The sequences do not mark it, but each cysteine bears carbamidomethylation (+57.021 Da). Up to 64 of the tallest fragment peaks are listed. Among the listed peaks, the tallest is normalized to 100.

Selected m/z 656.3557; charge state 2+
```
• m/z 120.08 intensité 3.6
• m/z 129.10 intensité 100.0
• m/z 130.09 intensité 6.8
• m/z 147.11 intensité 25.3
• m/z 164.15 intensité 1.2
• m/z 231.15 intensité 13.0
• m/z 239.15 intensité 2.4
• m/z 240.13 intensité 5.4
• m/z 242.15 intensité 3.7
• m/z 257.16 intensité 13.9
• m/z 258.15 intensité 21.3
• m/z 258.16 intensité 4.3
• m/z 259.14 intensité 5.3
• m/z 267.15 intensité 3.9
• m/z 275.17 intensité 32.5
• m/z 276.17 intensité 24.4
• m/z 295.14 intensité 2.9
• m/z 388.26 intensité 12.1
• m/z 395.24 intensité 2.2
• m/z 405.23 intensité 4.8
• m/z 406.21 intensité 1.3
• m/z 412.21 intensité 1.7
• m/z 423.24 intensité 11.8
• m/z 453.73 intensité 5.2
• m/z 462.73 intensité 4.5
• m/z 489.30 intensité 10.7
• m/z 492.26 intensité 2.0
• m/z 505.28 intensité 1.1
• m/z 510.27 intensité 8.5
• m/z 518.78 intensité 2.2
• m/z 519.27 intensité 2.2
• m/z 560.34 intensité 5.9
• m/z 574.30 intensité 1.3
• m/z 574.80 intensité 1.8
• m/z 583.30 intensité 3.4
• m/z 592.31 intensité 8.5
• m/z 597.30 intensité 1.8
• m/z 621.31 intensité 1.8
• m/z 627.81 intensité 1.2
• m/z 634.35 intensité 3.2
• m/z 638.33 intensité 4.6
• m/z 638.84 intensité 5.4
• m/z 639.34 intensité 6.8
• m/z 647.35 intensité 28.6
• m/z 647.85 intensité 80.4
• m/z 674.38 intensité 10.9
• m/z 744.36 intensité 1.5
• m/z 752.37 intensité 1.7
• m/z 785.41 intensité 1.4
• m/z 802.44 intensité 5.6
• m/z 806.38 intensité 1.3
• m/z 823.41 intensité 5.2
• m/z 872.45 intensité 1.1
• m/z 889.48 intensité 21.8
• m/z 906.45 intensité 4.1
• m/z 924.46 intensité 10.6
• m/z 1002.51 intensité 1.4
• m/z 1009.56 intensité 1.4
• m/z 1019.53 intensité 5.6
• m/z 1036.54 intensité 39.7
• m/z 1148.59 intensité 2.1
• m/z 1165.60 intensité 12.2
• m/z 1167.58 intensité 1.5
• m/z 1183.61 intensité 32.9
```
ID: KFFSQNATIQK [99%]
Modifications: none
Error: -1.1 ppm
Share of listed intensity explained: 92%
Interpreted peaks: y1 = 147.11 | y2 = 275.17 | y3 = 388.26 | y4 = 489.30 | y5 = 560.34 | y6 = 674.38 | y7 = 802.44 | y8 = 889.48 | y9 = 1036.54 | y9++ = 518.78 | y10 = 1183.61 | y10++ = 592.31 | b2 = 276.17 | b3 = 423.24 | b4 = 510.27 | b5 = 638.33 | b6 = 752.37 | b7 = 823.41 | b7++ = 412.21 | b8 = 924.46 | b8++ = 462.73 | b9++ = 519.27 | b10 = 1165.60 | b10++ = 583.30 | y1-H2O = 129.10 | y1-NH3 = 130.09 | y2-H2O = 257.16 | y2-NH3 = 258.15 | y7-NH3 = 785.41 | y8-NH3 = 872.45 | b2-H2O = 258.16 | b2-NH3 = 259.14 | b3-H2O = 405.23 | b3-NH3 = 406.21 | b4-H2O = 492.26 | b5-NH3 = 621.31 | b7-NH3 = 806.38 | b8-H2O = 906.45 | b8-H2O++ = 453.73 | b9-H2O = 1019.53 | b10-H2O++ = 574.30 | a3 = 395.24 | precursor-H2O++ = 647.35 | precursor-NH3++ = 647.85 | IQ internal = 242.15 | FF-CO internal = 267.15 | FF internal = 295.14 | imm(F) = 120.08

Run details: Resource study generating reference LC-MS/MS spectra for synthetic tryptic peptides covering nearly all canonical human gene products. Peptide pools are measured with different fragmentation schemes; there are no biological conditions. Experimental condition: run type: standard. How were the ions fragmented? By HCD. Sample: chemically synthesised peptides.